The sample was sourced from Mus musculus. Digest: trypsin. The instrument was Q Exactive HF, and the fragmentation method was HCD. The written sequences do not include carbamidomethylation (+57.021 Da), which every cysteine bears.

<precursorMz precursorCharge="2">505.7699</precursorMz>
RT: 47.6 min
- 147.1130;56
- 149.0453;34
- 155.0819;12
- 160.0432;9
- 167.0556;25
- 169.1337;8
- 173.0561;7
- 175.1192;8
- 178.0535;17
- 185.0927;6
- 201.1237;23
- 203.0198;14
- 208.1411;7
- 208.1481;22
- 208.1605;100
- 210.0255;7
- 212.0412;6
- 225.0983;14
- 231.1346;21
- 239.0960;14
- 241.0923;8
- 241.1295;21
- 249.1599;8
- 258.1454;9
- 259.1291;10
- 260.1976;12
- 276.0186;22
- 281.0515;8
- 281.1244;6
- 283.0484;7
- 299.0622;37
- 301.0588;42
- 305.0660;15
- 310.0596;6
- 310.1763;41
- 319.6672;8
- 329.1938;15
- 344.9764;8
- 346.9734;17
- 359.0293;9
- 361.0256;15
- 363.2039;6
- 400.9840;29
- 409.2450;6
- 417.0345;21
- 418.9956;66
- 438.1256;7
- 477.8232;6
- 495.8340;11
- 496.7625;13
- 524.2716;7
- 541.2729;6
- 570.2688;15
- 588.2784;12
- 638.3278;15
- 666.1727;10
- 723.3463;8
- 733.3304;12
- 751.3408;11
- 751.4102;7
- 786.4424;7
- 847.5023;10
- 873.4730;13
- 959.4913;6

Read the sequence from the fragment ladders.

Precursor: m/z 505.7699; charge: 2+; neutral mass: 1009.525 Da.

Beginning at water plus a proton (19.018), read the y ions from the C-terminus:
y1 147.1130: +128.0952 = K
y2 260.1976: +113.0846 = L/I
y? 786.4424: +526.2448 = a gap, not read here
y? 873.4730: +87.0306 = S
MH+ minus the last y ion: 137.06 = H

The b-ion series, read from the N-terminus, with a start of 1.007 (one proton):
b2 225.0983: +224.0910 = perhaps H + S (order unknown)
b? 588.2784: +363.1801 = a gap, not read here
b? 751.3408: +163.0624 = Y
Step from the last b ion to MH+ less water: 241.18 = perhaps K + L/I (order unknown)

These steps get as far as HS{363.1801}YLK, leaving the gaps open. Leu and Ile weigh the same, so both are written L.

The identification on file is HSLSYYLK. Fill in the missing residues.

LSY weighs 363.179, for the gap of 363.1801.
Whole peptide: calculated 1009.523 Da, measured 1009.525.

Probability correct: 98%
Peak annotations: 147.11 y1, 225.10 b2, 260.20 y2, 496.76 p-H2O++, 570.27 b5-H2O, 588.28 b5, 723.35 a6, 733.33 b6-H2O, 751.34 b6, 786.44 y6, 873.47 y7